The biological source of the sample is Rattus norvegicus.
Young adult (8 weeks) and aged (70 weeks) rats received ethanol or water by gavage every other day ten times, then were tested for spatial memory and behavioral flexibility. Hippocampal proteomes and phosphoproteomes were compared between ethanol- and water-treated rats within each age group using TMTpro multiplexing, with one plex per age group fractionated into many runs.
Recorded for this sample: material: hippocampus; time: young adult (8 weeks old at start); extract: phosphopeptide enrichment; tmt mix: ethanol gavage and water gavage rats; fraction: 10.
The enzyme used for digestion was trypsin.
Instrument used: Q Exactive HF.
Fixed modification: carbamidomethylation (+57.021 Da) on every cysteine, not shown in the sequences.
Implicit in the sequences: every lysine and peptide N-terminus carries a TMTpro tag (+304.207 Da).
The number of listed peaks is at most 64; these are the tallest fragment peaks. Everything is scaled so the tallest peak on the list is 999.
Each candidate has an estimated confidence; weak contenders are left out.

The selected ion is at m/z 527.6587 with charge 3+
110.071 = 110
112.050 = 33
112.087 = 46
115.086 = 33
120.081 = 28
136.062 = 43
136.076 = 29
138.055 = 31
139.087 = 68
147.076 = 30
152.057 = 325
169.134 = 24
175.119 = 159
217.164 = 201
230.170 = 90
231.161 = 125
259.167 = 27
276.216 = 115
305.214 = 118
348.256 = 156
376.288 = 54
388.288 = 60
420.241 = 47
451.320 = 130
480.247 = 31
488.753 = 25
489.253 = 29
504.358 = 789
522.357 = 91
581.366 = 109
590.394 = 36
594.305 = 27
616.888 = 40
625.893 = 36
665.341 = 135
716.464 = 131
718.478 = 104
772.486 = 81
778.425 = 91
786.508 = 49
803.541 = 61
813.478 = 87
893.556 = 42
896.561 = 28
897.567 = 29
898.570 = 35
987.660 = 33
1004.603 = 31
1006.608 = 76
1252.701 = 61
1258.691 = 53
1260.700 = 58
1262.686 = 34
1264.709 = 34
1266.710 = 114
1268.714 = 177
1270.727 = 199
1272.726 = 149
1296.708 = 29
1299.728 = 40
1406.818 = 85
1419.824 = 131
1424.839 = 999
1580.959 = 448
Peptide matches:
1) DSSALPVKR 0.90
PTMs: only the fixed ones
Formula: C57[13C]14H123N15[15N]4O20
Calculated monoisotopic mass: 1579.9543 Da
Mass error: -0.0 ppm
Intensity explained: 20%
Backbone bonds with an ion: 5 of 8
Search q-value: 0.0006
Measured neutral mass: 1579.954 Da
Stretches of unproven order: P6-K8
Ion assignments:
112.087,Imm-R-NH3
175.119,y1
305.214,intact tag
420.241,b1
581.366,y8++
590.394,y2-NH3
594.305,b3
665.341,b4
778.425,b5
786.508,y4-NH3
803.541,y4
987.660,y6
1580.959,precursor